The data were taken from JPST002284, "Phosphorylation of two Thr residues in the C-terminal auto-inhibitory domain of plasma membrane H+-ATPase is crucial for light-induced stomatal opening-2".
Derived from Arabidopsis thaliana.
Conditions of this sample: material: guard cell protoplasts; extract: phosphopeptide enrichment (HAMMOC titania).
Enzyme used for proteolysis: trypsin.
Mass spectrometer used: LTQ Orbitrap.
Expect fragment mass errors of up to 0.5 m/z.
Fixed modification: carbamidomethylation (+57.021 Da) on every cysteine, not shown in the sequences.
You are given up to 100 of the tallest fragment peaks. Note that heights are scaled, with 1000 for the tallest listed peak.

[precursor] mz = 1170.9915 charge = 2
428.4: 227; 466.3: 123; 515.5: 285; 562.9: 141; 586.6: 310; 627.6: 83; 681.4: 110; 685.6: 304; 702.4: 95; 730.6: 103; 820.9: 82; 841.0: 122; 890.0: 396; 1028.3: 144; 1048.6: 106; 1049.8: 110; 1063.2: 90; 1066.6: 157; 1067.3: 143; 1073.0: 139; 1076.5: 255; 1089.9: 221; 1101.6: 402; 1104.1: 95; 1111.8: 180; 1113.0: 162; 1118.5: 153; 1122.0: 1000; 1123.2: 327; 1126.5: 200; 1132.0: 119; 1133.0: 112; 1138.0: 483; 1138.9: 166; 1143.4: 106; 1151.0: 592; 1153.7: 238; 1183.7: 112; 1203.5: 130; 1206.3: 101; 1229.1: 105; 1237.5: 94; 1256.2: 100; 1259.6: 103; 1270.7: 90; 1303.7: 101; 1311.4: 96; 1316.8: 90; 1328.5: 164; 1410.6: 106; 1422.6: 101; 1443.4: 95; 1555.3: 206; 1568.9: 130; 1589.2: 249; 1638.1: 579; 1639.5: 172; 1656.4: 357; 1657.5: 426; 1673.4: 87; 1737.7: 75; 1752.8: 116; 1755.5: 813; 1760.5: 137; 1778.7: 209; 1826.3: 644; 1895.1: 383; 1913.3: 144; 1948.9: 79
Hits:
1. (ac)-M(ox)EDEPGS(ph)ENEADTIVASPLAK (fairly confident)
2. (ac)-M(ox)EDEPGSENEADT(ph)IVASPLAK (doubtful)
Elemental formula: C93H150N23O43PS | Precursor error: -1.4 ppm | Bond coverage: 8 of 20 | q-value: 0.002 | Measured neutral mass: 2339.968 Da
Explained peaks for the leading candidate: 428.4 y4 | 515.5 y5 | 586.6 y6 | 685.6 y7 | 1328.5 y13 | 1778.7 y17 | 890.0 y17++ | 1076.5 y20++ | 1256.2 b10 | 1656.4 b14 | 1755.5 b15 | 1639.5 b14-NH3 | 1657.5 b15-H3PO4 | 1737.7 b15-H2O | 1122.0 parent-H3PO4++